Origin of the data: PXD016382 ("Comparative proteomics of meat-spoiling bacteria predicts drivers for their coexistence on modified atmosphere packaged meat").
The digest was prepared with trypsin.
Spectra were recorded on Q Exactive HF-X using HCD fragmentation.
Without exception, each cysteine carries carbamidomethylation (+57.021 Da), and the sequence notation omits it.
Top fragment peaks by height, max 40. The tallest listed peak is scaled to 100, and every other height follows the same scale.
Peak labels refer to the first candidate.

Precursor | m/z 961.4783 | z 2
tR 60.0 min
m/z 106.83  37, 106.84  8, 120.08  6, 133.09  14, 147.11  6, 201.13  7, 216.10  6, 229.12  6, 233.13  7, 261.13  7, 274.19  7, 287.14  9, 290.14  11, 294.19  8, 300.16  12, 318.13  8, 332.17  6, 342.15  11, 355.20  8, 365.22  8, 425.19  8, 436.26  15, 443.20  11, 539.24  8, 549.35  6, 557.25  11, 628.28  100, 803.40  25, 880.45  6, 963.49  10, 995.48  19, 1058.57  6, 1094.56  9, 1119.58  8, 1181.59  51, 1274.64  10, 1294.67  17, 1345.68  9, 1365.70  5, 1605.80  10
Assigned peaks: 628.28 = b6, 1181.59 = y11, 995.48 = y9, 1294.67 = y12, 436.26 = y4, 300.16 = internal DIA, 557.25 = b5, 443.20 = b4, 342.15 = b3, 1094.56 = y10, 287.14 = internal TNA, 539.24 = b5-H2O, 425.19 = b4-H2O, 365.22 = y3, 294.19 = y2, 201.13 = internal VT, 216.10 = internal TN, 549.35 = y5, 880.45 = y8, 229.12 = internal DI, 120.08 = immonium F, 147.11 = y1, 1365.70 = y13
Peptide matches:
1. [Gln->pyro-Glu]-QMVTNAISVDDTDIAAFK 99%
Precursor mass error: +14.6 ppm
Explained intensity: 65%
Backbone bonds with an ion: 13 of 17
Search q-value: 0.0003
Species: Brochothrix thermosphacta
Probably mixed in: MWPYASEEEALNDVLR, charge 2, m/z 961.96; its peaks: 318.13 = b2, 1058.57 = y9, 1274.64 = y11, 1345.68 = y12, 1605.80 = y14